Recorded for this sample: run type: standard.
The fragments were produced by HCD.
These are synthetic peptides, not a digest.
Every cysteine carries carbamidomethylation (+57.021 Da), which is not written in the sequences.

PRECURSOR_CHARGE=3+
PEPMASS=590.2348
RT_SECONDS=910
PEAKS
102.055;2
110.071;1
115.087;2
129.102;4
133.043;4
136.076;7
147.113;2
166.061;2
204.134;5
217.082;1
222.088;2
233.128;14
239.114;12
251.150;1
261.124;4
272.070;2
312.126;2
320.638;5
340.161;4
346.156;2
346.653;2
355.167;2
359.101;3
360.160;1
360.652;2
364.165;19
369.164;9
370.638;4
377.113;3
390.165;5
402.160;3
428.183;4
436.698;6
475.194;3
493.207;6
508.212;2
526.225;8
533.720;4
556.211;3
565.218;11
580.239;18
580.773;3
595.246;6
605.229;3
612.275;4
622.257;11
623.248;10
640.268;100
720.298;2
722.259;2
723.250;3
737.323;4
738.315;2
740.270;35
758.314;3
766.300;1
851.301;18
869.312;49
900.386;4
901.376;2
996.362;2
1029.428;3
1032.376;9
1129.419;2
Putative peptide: THTGENPYECSECGK, probability 0.99
Chemical formula: C70H105N21O29S2; Share of listed intensity explained: 88%; Observed mass: 1767.683 Da
Explained peaks: y_1 (147.113), y_2 (204.134), y_3 (364.165), y_4 (493.207), y_5 (580.239), y_6 (740.270), y_6^2 (370.638), y_7 (869.312), y_8 (1032.376), y_9 (1129.419), y_9^2 (565.218), b_2 (239.114), b_3 (340.161), b_5 (526.225), b_6 (640.268), b_6^2 (320.638), b_7 (737.323), b_7^2 (369.164), b_8 (900.386), b_9 (1029.428), y_1-H2O (129.102), y_3-H2O (346.156), y_4-H2O (475.194), y_6-H2O (722.259), y_6-NH3 (723.250), y_7-H2O (851.301), y_9-H2O^2 (556.211), b_5-H2O (508.212), b_6-H2O (622.257), b_6-NH3^2 (312.126), b_7-NH3 (720.298), b_7-H2O^2 (360.160), b_7-NH3^2 (360.652), a_6 (612.275), internal-SE (217.082), internal-PY-CO (233.128), internal-PY (261.124), internal-ECS-H2O (359.101), internal-ECS (377.113), internal-PYE (390.165), internal-TGEN (402.160), imm E (102.055), imm H (110.071), imm C(cam) (133.043), imm Y (136.076)